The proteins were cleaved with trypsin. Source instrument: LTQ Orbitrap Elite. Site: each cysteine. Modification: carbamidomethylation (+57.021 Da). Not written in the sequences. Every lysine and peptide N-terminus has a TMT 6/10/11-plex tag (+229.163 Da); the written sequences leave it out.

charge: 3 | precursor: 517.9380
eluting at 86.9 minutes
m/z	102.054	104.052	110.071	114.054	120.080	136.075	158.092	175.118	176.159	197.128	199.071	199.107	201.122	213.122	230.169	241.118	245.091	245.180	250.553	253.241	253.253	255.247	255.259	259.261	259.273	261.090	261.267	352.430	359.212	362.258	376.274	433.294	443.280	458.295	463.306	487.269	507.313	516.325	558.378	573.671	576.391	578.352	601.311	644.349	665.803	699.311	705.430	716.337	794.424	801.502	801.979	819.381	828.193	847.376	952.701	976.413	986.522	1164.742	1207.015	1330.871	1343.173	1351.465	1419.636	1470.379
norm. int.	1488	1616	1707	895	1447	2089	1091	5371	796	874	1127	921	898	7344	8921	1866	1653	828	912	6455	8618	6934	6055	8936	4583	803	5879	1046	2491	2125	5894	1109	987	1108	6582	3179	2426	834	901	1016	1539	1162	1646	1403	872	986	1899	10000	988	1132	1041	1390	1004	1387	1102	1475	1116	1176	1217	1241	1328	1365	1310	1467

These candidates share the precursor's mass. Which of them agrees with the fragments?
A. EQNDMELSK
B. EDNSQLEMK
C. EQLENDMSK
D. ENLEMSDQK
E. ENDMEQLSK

Candidate A: EQNDMELSK. Match counts for b and y ions: 10 for A, 3 for B, 4 for C, 2 for D and 5 for E.

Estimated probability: 99%
Assigned peaks: immonium E 102.054, immonium M 104.052, intact tag 230.169, b1 359.212, y1 376.274, y2 463.306, b2 487.269, y3-H2O 558.378, y3 576.391, b3 601.311, b4-NH3 699.311, y4 705.430, b4 716.337, a5 819.381, b5 847.376, b6 976.413